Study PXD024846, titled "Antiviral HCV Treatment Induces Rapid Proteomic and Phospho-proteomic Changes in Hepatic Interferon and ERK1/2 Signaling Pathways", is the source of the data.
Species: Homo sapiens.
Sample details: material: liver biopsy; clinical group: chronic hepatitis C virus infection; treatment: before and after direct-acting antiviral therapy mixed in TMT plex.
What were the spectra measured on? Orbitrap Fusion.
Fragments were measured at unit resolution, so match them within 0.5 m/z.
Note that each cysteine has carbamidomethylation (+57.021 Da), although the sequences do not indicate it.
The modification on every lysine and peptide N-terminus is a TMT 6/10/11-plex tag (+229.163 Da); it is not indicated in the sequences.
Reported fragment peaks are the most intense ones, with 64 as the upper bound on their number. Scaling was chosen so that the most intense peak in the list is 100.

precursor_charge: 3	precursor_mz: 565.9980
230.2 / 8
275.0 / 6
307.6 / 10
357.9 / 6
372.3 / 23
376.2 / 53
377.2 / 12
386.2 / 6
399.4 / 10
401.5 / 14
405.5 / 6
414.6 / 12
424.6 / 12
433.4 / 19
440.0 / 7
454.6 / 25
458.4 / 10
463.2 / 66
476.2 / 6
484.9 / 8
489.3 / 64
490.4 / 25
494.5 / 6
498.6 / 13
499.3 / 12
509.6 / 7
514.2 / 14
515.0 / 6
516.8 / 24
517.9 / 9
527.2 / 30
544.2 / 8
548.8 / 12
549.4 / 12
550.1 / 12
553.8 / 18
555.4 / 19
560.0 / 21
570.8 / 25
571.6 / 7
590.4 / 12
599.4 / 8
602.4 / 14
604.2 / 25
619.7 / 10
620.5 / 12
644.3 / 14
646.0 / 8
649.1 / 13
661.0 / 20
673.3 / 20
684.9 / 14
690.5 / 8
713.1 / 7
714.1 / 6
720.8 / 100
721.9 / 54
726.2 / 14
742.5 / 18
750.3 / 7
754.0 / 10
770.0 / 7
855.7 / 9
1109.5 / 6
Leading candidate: IDREIS[Phospho]AILK
Conf.: 99%
Error: -0.9 ppm; Intensity explained: 41%; Bonds covered: 7 of 9; Protein: Carboxymethylenebutenolidase homolog (CMBL, Q96DG6); Residues: 106-115; Precursor neutral mass: 1694.972 Da
Assigned peaks: 463.2 (b6-H3PO4++) | 489.3 (y2) | 376.2 (y1) | 604.2 (b8++) | 570.8 (y8-H3PO4++) | 490.4 (y2 M+1) | 372.3 (b4++) | 560.0 (prec-H2O+++) | 661.0 (b9++) | 673.3 (y4) | 555.4 (b8-H3PO4++) | 742.5 (y5-H3PO4) | 602.4 (y3) | 377.2 (y1 M+1) | 458.4 (b2) | 619.7 (y8++) | 307.6 (b3++) | 1109.5 (b8-H3PO4)